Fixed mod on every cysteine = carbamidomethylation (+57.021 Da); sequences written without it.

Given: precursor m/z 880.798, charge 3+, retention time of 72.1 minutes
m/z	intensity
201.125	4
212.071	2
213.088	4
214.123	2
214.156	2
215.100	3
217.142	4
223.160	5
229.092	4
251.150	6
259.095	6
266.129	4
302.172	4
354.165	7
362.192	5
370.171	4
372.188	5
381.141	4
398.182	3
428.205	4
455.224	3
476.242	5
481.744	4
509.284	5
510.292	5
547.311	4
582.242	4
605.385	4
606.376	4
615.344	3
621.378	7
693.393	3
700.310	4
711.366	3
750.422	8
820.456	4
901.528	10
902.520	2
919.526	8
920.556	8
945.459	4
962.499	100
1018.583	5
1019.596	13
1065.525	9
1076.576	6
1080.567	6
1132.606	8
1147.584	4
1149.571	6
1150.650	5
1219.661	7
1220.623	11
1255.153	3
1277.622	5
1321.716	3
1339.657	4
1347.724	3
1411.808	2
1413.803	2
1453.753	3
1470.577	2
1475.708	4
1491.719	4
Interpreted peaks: y5+ at 621.378; y6+ at 750.422; y8+ at 962.499; y8++ at 481.744; y10+ at 1132.606; y11+ at 1219.661; y13+ at 1347.724; y15+ at 1491.719; b5+ at 605.385; b7+ at 820.456; b8+ at 919.526; y8-NH3+ at 945.459; y24-H2O++ at 1255.153; b8-H2O+ at 901.528; b8-NH3+ at 902.520; PD internal at 213.088; LH internal at 251.150; HQ internal at 266.129
Peptide call: LLQLHQSVVMGSGASGLPDELLYGR
Assignment confidence: highly likely, 90%
Lower-ranked matches: none found
PTMs: none; Share of listed intensity explained: 48%; Cleavages seen: 10 of 24; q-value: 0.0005; Measured neutral mass: 2639.372 Da; Order not shown by the fragments: L1-H5, Q6-S7, V9-M10, G11-S12, G13-A14, G16-L17, P18-D19, L21-R25

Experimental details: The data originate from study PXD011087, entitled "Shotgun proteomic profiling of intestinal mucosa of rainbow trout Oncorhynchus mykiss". The sample under study is from Oncorhynchus mykiss. Rainbow trout were bath-exposed to Yersinia ruckeri biotype 1 (CSF007-82) or biotype 2 (A7959-11), or mock-exposed to sterile broth, and the posterior intestinal mucosa was sampled to profile proteome changes. Pools of three fish form three biological replicates per group; these runs are the information-dependent acquisition runs at 3 days post exposure. Sample details: material: posterior intestinal mucosa; treatment: mock exposure (sterile tryptic soya broth); time: 3 days post exposure; extract: FASP tryptic digest. Protease used: trypsin. MS/MS acquired on TripleTOF 5600.